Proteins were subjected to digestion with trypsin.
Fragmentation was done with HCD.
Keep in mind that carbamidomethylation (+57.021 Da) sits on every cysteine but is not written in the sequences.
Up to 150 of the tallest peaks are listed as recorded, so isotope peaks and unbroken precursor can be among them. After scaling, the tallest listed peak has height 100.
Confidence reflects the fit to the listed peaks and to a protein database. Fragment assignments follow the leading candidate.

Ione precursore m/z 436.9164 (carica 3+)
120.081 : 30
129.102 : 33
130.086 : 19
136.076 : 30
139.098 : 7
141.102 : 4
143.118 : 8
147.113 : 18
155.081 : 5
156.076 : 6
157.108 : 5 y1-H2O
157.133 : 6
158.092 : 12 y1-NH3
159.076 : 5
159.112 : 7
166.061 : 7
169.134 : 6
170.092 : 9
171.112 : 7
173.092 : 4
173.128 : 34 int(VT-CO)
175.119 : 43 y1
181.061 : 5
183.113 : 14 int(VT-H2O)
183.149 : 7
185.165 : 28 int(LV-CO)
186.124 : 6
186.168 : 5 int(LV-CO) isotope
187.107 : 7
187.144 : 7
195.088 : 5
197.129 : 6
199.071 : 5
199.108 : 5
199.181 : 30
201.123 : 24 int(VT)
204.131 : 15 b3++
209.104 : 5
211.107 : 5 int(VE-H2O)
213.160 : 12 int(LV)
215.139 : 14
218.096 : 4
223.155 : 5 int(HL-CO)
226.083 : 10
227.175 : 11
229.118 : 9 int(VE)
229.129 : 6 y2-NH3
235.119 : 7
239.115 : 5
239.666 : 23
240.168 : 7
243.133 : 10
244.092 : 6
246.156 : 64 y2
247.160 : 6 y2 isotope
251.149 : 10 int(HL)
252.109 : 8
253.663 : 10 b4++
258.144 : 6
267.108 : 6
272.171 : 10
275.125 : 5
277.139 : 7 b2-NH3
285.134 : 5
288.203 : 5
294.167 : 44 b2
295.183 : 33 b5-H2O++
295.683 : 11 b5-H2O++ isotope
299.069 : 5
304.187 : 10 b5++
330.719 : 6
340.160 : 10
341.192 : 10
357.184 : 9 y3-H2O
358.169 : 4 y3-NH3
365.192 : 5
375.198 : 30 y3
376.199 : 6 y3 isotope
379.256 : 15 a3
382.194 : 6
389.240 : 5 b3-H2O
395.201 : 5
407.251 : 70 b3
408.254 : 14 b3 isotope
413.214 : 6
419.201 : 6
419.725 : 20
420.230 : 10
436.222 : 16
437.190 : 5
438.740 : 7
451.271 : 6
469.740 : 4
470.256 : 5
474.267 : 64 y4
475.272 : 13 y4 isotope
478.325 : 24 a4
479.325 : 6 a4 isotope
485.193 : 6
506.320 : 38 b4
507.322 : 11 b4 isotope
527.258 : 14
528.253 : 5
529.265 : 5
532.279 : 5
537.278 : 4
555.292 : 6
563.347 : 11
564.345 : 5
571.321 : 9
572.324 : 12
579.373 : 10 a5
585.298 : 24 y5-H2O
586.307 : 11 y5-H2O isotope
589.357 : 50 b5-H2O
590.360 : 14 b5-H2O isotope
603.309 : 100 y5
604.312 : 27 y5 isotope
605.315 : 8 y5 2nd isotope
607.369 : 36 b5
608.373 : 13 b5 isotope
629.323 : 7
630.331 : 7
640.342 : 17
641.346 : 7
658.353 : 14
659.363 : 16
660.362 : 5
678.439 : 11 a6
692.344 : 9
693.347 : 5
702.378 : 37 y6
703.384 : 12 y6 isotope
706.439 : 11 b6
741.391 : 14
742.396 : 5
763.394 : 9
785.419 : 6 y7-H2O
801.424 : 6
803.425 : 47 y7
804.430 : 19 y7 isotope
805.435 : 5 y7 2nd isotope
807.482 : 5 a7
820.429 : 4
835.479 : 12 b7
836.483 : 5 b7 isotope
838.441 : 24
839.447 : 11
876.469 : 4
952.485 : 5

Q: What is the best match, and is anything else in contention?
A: RHLVTVEVEAR - high, 99%

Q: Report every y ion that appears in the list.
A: y1, y2, y3, y4, y5, y6 and y7.

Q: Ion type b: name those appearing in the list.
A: b2, b3, b4, b5, b6 and b7.